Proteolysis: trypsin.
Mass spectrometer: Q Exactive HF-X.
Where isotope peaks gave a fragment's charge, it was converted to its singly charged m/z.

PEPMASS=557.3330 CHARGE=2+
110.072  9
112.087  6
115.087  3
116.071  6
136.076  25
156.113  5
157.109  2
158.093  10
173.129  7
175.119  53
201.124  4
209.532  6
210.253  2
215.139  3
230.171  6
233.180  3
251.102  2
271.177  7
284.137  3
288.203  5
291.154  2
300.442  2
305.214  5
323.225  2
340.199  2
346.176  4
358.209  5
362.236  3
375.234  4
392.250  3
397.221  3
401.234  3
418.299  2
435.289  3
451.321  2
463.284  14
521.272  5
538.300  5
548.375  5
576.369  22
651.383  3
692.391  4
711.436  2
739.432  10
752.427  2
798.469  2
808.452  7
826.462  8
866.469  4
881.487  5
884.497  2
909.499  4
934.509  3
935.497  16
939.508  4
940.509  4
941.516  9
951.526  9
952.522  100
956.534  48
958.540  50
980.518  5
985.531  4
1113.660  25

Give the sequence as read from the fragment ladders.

The neutral mass of the precursor (m/z 557.3330, 2+) is 1112.651 Da.

y ladder, read from the C-terminal end, beginning with water plus a proton (19.018):
y1 175.119: +156.101 = R
y2 288.203: +113.084 = L/I
y3 375.234: +87.031 = S
y4 538.300: +163.066 = Y
y5 651.383: +113.083 = L/I
y6 752.427: +101.044 = T
The gap from the last y ion to the whole peptide (MH+) is 361.23, which corresponds to G with the terminal +304.21

b ladder, read from the N-terminal end, beginning with a proton (1.007):
b1 362.236: +361.229 = G with the terminal +304.21
b2 463.284: +101.048 = T
b3 576.369: +113.085 = L/I
b4 739.432: +163.063 = Y
b5 826.462: +87.030 = S
Mass difference, last b ion to MH+ minus H2O: 269.19 = a gap that may be L/I + R (this step gives no order)

The matching peptide is [+304.2071]-GTIYSLR; 1112.651 Da is its calculated mass. The masses do not tell L from I, so that choice is not read from the ladders.

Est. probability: 99%
Assignments: immonium R-NH3 (112.087), immonium Y (136.076), y1-H2O (157.109), y1-NH3 (158.093), y1 (175.119), y2-NH3 (271.177), y2 (288.203), cleaved tag (305.214), y3-NH3 (358.209), b1 (362.236), y3 (375.234), a2 (435.289), b2 (463.284), y4-NH3 (521.272), y4 (538.300), a3 (548.375), b3 (576.369), y5 (651.383), a4 (711.436), b4 (739.432), y6 (752.427), a5 (798.469), b5-H2O (808.452), b5 (826.462), p (1113.660)